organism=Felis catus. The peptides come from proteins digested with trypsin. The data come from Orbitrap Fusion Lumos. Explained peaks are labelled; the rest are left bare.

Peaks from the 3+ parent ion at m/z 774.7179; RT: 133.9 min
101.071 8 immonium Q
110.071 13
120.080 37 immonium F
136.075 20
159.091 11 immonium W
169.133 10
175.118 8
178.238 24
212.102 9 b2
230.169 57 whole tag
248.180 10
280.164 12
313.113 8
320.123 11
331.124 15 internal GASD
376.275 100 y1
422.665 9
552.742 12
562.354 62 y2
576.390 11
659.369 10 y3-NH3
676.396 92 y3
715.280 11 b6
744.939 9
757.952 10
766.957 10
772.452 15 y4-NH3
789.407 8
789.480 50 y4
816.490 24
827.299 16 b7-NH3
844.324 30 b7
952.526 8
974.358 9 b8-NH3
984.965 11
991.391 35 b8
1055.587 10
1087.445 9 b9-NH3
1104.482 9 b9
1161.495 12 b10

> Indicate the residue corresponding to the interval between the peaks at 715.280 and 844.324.
Measured gap 129.044 versus residue mass 129.043: a match to glutamate (E).

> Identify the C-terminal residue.
Lysine (K)

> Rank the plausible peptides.
NPTNC[+57.0215]QEFLGASDVINWK[+229.1629] - secure, 99%

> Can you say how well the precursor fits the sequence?
That is an error of +0.2 ppm, since the calculated m/z is 774.7177.

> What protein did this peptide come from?
Glycine N-acyltransferase-like protein (GLYAT, A0ABI7YFY7), residues 81 to 98.

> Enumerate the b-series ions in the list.
b2, b6, b7, b8, b9 and b10.